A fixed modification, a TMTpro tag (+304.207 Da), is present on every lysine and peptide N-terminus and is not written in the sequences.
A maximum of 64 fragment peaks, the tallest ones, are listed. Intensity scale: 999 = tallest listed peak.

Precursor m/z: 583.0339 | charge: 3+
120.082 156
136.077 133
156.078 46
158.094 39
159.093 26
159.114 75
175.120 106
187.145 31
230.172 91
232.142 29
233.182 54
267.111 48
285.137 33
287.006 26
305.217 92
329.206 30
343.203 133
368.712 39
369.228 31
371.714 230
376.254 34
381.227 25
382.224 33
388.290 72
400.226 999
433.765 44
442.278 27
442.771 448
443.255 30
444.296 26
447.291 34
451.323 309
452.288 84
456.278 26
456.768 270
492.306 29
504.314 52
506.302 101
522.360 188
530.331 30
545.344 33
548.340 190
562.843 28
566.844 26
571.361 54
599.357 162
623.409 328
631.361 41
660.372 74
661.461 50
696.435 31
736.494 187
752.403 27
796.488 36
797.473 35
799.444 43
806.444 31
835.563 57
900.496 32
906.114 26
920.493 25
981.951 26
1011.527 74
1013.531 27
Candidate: AATHGGIVITAK - 0.99
Modified residues: only the fixed ones
Molecular formula: C66[13C]14H137N17[15N]4O21
Monoisotopic mass: 1746.0649 Da
Share of listed intensity explained: 55%
Backbone bonds with an ion: 11 of 11
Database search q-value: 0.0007
Precursor neutral mass: 1746.080 Da
Order not fixed by the main ion series: none
Labelled peaks:
120.082 156 [none]
136.077 133 [none]
156.078 46 [none]
158.094 39 [none]
159.093 26 [none]
159.114 75 [none]
175.120 106 [none]
187.145 31 [none]
230.172 91 [none]
232.142 29 [none]
233.182 54 [none]
267.111 48 [none]
285.137 33 [none]
287.006 26 [none]
305.217 92 [intact tag]
329.206 30 [none]
343.203 133 [b4++]
368.712 39 [none]
369.228 31 [none]
371.714 230 [b5++]
376.254 34 [b1+]
381.227 25 [none]
382.224 33 [none]
388.290 72 [none]
400.226 999 [b6++]
433.765 44 [none]
442.278 27 [none]
442.771 448 [none]
443.255 30 [none]
444.296 26 [none]
447.291 34 [b2+]
451.323 309 [y1+]
452.288 84 [none]
456.278 26 [none]
456.768 270 [b7++]
492.306 29 [none]
504.314 52 [none]
506.302 101 [b8++]
522.360 188 [y2+]
530.331 30 [b3-H2O+]
545.344 33 [none]
548.340 190 [b3+]
562.843 28 [b9++]
566.844 26 [none]
571.361 54 [none]
599.357 162 [none]
623.409 328 [y3+]
631.361 41 [none]
660.372 74 [none]
661.461 50 [none]
696.435 31 [none]
736.494 187 [y4+]
752.403 27 [none]
796.488 36 [none]
797.473 35 [none]
799.444 43 [b6+]
806.444 31 [none]
835.563 57 [y5+]
900.496 32 [none]
906.114 26 [none]
920.493 25 [none]
981.951 26 [none]
1011.527 74 [none]
1013.531 27 [none]

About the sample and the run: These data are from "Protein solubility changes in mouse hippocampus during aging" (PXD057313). Taxonomy: Mus musculus. Digestion: trypsin. The instrument in this experiment was Orbitrap Exploris 480; ions were fragmented by HCD.